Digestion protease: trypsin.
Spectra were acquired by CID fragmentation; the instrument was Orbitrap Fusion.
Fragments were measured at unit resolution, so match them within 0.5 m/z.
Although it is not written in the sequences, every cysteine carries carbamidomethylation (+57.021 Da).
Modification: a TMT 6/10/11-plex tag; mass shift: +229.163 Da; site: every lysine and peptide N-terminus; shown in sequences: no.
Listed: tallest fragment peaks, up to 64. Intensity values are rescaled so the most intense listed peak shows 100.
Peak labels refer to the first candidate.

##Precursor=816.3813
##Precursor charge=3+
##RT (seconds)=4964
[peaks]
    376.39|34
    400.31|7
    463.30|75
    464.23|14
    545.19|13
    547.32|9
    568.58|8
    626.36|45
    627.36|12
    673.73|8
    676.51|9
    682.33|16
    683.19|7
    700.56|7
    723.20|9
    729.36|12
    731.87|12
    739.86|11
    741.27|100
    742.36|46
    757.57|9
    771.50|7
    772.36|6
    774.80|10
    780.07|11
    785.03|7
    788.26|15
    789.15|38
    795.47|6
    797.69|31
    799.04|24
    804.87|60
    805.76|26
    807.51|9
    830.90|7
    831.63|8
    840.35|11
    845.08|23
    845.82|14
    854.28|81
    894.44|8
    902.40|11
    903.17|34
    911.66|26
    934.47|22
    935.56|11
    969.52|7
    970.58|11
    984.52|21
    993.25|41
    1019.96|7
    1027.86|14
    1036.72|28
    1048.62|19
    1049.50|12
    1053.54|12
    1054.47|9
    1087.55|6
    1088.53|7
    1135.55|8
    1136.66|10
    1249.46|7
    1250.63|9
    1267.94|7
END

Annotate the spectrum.
741.27  y4
854.28  b13(2+) or y5
463.30  y2
742.36  y4 M+1
626.36  y3
993.25  b15(2+)
376.39  y1
797.69  b12(2+)
1036.72  b16(2+)
911.66  b14(2+)
845.08  b13-H2O(2+)
934.47  b6
1048.62  b7
682.33  b10(2+)
464.23  y2 M+1
1049.50  b7 M+1
627.36  y3 M+1
902.40  b14-H2O(2+)
935.56  b6 M+1
739.86  b11(2+)
676.51  b4
547.32  b3
757.57  y11(2+)
568.58  b8(2+)
1135.55  b8
700.56  y10(2+)
400.31  b2
1249.46  b9
969.52  y6

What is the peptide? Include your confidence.
GLM[+15.9949]EEENSNNDDIDYSK
ID confidence: firm

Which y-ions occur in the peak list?
y1, y2, y3, y4, y6, y10 and y11.

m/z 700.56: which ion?
m/z 700.56 represents y10(2+), namely the last 10 residues (SNNDDIDYSK), charge 2+.